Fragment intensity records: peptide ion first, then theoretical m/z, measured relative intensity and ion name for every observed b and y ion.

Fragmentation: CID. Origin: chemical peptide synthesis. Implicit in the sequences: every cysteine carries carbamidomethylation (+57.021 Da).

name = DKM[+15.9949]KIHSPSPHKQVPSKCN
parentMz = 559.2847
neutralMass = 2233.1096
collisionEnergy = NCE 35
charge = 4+
# m/z	height	annotation
244.129	51	b2+
293.091	90	y2+
303.139	90	y5++
385.205	166	b6++
391.165	13	b3+
416.703	26	y7++
421.186	51	y3+
425.549	26	b11+++
428.721	307	b7++
460.235	64	y12+++
468.247	307	b12+++
477.247	26	b8++
480.750	423	y8++
489.245	90	y13+++
508.218	282	y4+
510.933	397	b13+++
519.260	90	b4+
520.763	51	b9++
534.932	295	y14+++
543.956	589	b14+++
549.280	90	y9++
569.290	38	b10++
572.626	38	y15+++
576.307	38	b15+++
597.806	128	y10++
605.271	999	y5+
615.325	77	y16+++
632.344	38	b5+
637.819	461	b11++
641.322	77	y11++
648.016	205	b17+++
664.336	371	y17+++
689.848	525	y12++
701.359	102	b18+++
701.867	102	b12++
704.340	256	y6+
707.035	51	y18+++
733.364	243	y13++
769.403	64	b6+
801.894	51	y14++
815.430	205	b14++
832.398	102	y7+
856.435	38	b7+
960.493	13	y8+

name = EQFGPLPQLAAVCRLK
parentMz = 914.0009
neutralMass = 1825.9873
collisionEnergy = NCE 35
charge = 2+
# m/z	height	annotation
416.298	45	y3+
559.251	30	b5+
576.329	151	y4+
578.337	227	y10++
672.335	61	b6+
675.397	121	y5+
683.405	136	y12++
711.916	379	y13++
746.434	197	y6+
784.406	45	b14++
785.450	545	y14++
817.471	212	y7+
840.948	182	b15++
849.480	212	y15++
897.446	182	b8+
930.555	121	y8+
1010.531	61	b9+
1058.614	45	y9+
1081.568	45	b10+
1152.605	30	b11+
1155.667	999	y10+
1251.673	45	b12+
1268.751	30	y11+
1365.803	121	y12+
1422.825	106	y13+
1567.805	15	b14+
1569.893	45	y14+

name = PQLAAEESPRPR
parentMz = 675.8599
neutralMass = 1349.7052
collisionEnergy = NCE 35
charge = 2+
# m/z	height	annotation
226.119	437	b2+
272.172	234	y2+
339.203	343	b3+
371.204	31	y6++
410.240	203	b4+
428.273	16	y3+
435.725	31	y7++
471.244	62	y8++
481.277	109	b5+
506.762	140	y9++
525.326	312	y4+
540.278	31	b10++
563.304	453	y10++
588.804	78	b11++
610.320	375	b6+
612.358	999	y5+
627.333	250	y11++
739.362	250	b7+
741.400	531	y6+
826.394	109	b8+
870.443	250	y7+
923.447	47	b9+
941.480	312	y8+
1012.517	297	y9+
1079.548	421	b10+
1125.601	265	y10+
1176.601	78	b11+

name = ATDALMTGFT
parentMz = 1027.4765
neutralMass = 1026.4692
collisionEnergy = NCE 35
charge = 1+
# m/z	height	annotation
425.203	10	y4+
472.240	42	b5+
556.244	94	y5+
603.281	166	b6+
669.328	31	y6+
704.328	156	b7+
740.365	10	y7+
761.350	177	b8+
908.418	999	b9+

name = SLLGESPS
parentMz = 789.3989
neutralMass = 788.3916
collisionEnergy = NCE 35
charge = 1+
# m/z	height	annotation
290.135	60	y3+
314.207	30	b3+
371.229	20	b4+
419.177	10	y4+
476.199	80	y5+
500.271	210	b5+
587.304	999	b6+
589.283	390	y6+
684.356	60	b7+

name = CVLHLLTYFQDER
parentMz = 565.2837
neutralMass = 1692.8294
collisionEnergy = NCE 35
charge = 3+
# m/z	height	annotation
175.119	70	y1+
260.106	40	b2+
274.127	50	y4++
304.162	210	y2+
312.170	40	b5++
347.661	290	y5++
368.712	130	b6++
373.190	20	b3+
419.188	440	y3+
429.193	270	y6++
479.717	130	y7++
500.768	180	b8++
510.249	70	b4+
536.259	120	y8++
547.247	999	y4+
574.302	110	b9++
623.333	70	b5+
638.331	120	b10++
661.330	40	y10++
694.315	559	y5+
695.845	250	b11++
717.872	200	y11++
736.417	140	b6+
760.366	30	b12++
767.407	20	y12++
837.465	220	b7+
857.379	200	y6+
958.427	170	y7+
1000.528	200	b8+
1147.597	20	b9+

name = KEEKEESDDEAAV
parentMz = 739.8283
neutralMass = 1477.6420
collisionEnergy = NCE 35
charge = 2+
# m/z	height	annotation
387.187	60	b3+
389.203	10	y4+
430.703	10	b7++
504.230	20	y5+
515.282	50	b4+
545.730	100	b9++
546.738	10	y10++
610.252	100	b10++
611.260	30	y11++
619.257	20	y6+
644.325	70	b5+
645.770	370	b11++
675.781	40	y12++
681.289	999	b12++
706.289	40	y7+
773.368	90	b6+
835.332	20	y8+
860.400	30	b7+
964.374	20	y9+
975.427	130	b8+
1090.453	80	b9+
1092.469	20	y10+
1219.496	50	b10+
1221.512	40	y11+
1290.533	40	b11+
1350.554	40	y12+

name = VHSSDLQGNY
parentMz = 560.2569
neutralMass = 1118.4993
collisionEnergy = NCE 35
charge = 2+
# m/z	height	annotation
182.081	154	y1+
237.135	38	b2+
296.124	115	y2+
353.146	307	y3+
384.188	192	b7++
411.199	38	b4+
412.698	115	b8++
469.720	999	b9++
481.204	346	y4+
510.723	77	y9++
526.226	115	b5+
594.288	38	y5+
639.310	307	b6+
767.368	884	b7+
824.390	154	b8+
883.379	38	y8+
938.433	423	b9+

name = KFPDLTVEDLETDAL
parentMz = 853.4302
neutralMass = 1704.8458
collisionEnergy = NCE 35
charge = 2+
# m/z	height	annotation
276.171	30	b2+
318.166	10	y3+
401.229	30	b7++
419.214	60	y4+
488.250	40	b4+
523.264	10	b9++
548.256	60	y5+
601.334	110	b5+
644.327	70	b11++
661.340	40	y6+
694.851	40	b12++
702.382	110	b6+
752.364	500	b13++
776.367	60	y7+
787.883	999	b14++
801.451	240	b7+
905.410	130	y8+
930.493	140	b8+
1004.478	70	y9+
1045.520	90	b9+
1105.526	60	y10+
1158.604	170	b10+
1218.610	30	y11+
1287.647	240	b11+
1388.694	70	b12+
1430.690	130	y13+
1503.721	40	b13+

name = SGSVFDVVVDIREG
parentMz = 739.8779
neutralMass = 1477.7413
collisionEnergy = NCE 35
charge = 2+
# m/z	height	annotation
331.161	50	b4+
361.183	549	y3+
394.219	10	y7++
443.753	10	y8++
474.267	480	y4+
478.230	90	b5+
501.267	20	y9++
574.801	20	y10++
589.294	999	y5+
593.257	160	b6+
624.335	80	y11++
637.841	460	b12++
667.851	40	y12++
688.362	939	y6+
692.325	350	b7+
696.362	80	y13++
702.362	380	b13++
787.431	959	y7+
791.393	370	b8+
886.499	240	y8+
890.462	380	b9+
1001.526	420	y9+
1005.489	260	b10+
1118.573	300	b11+
1148.595	390	y10+
1247.663	30	y11+
1274.674	160	b12+

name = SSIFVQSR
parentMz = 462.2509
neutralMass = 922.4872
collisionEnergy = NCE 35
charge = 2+
# m/z	height	annotation
175.119	100	y1+
262.151	140	y2+
288.155	150	b3+
318.677	10	y5++
375.219	579	y6++
390.210	380	y3+
418.735	40	y7++
435.224	200	b4+
489.278	500	y4+
534.292	160	b5+
636.346	999	y5+
662.351	50	b6+
749.430	230	y6+